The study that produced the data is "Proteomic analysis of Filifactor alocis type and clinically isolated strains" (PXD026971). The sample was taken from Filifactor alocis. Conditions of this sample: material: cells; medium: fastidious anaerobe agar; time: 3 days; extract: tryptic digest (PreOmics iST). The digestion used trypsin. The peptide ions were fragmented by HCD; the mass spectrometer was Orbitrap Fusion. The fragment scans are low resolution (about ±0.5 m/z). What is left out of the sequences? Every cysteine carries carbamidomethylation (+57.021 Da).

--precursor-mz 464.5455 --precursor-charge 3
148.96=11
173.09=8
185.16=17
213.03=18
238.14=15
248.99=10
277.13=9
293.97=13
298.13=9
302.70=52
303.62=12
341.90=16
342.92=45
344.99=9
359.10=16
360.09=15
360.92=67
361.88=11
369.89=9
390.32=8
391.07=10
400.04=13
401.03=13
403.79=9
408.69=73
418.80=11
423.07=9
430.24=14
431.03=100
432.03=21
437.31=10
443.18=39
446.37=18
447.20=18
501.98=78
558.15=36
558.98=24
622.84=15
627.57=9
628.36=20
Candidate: M(+15.99)ELGEPDESGRR 0.99
Modified residues: oxidation on M1 | Precursor error: -0.0 ppm | Matched intensity: 33% | Residues the ladder does not order: P6-D7, E8-R12
Fragment assignments:
248.99: a2
277.13: b2
302.70: y5^2
390.32: b3
408.69: y7^2
447.20: b4
501.98: y9^2
558.15: y10^2 or b5-H2O
622.84: y11^2